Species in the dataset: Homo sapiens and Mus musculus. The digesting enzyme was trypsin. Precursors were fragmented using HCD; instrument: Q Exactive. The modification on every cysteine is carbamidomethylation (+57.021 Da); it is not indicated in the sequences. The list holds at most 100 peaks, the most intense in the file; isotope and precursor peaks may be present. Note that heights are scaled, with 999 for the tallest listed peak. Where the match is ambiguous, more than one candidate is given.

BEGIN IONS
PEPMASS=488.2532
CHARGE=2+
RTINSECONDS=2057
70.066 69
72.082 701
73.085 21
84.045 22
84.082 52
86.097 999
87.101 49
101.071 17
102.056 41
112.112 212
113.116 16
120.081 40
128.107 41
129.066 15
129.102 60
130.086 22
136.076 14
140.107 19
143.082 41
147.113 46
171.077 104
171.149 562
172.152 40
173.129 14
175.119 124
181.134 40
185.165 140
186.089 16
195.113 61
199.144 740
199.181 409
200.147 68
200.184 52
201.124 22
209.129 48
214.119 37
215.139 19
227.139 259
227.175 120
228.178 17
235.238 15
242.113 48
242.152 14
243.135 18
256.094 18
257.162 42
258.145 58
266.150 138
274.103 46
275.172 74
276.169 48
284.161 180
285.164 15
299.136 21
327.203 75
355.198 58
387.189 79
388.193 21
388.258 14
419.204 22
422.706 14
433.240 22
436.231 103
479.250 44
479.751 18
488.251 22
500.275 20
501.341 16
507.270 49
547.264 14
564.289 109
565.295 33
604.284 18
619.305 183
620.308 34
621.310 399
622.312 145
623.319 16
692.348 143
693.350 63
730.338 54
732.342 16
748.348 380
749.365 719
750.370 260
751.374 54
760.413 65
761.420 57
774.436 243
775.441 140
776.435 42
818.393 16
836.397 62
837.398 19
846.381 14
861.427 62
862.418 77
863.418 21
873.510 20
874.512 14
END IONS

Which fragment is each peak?
175.12 y1 +R; 436.23 y4 +GGF; 507.27 y5 +A; 564.29 y6 +G; 621.31 y7 +G; 692.35 y8 +A; 749.37 y9 +G; 836.40 y10 +S; 140.11 b1 +[Delta:H(2)C(2)]-L; 227.14 b2 +S; 284.16 b3 +G; 355.20 b4 +A; 419.20 y4-NH3; 547.26 y6-NH3; 604.28 y7-NH3; 732.34 y9-NH3; 818.39 y10-H2O; 209.13 b2-H2O; 266.15 b3-H2O; 112.11 a1; 199.14 a2; 327.20 a4; 479.25 prec-H2O 2+; 488.25 prec 2+; 101.07 int. GA-CO; 129.07 int. GA; 186.09 int. GAG; 86.10 imm(L/I); 120.08 imm(F); 87.10 imm(L/I) M+1; 113.12 a1 M+1; 200.15 a2 M+1; 285.16 b3 M+1; 479.75 prec-H2O 2+ M+1; 565.30 y6 M+1; 622.31 y7 M+1; 623.32 y7 M+2; 693.35 y8 M+1; 750.37 y9 M+1; 751.37 y9 M+2; 837.40 y10 M+1

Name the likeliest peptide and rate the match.
[Delta:H(2)C(2)]-LSGAGGAGGFR [85%]

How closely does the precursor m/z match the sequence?
Computed m/z 488.2540, giving -1.6 ppm error.

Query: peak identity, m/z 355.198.
m/z: 355.198 | Ion: b4 | Description: the first 4 residues (LSGA), charge 1+